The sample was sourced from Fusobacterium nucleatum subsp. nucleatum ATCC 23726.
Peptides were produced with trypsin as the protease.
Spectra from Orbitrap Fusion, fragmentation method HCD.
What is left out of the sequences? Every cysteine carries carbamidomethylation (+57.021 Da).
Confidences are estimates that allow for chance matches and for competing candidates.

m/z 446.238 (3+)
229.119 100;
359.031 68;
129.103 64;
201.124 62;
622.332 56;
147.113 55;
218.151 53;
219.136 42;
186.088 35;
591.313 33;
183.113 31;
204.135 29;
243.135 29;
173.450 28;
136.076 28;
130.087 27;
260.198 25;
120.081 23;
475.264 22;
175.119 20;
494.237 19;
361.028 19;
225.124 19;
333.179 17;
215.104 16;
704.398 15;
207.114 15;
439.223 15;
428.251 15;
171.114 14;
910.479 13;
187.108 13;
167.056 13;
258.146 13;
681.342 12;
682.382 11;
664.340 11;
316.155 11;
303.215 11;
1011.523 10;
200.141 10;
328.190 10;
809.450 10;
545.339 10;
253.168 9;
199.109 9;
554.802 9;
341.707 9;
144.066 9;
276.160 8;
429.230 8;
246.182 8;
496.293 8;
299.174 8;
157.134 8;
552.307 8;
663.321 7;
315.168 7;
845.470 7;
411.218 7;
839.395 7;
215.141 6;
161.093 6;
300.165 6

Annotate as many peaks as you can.
ion	m/z
y1 +K	147.113
y2 +E	276.160
y3 +Y	439.223
y4 +I	552.307
y5 +E	681.342
y6 +K	809.450
y7 +T	910.479
y8 +T	1011.523
y9^2 +P	554.802
b2 +LD	229.119
y1-H2O	129.103
y1-NH3	130.087
y2-H2O	258.146
a2	201.124
internal PTTK	428.251
Y immonium	136.076

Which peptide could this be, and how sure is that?
1. LDPTTKEIYEK [99%]

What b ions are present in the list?
b2.

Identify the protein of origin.
Formate acetyltransferase (pflB, D5RDZ7), residues 121 to 131.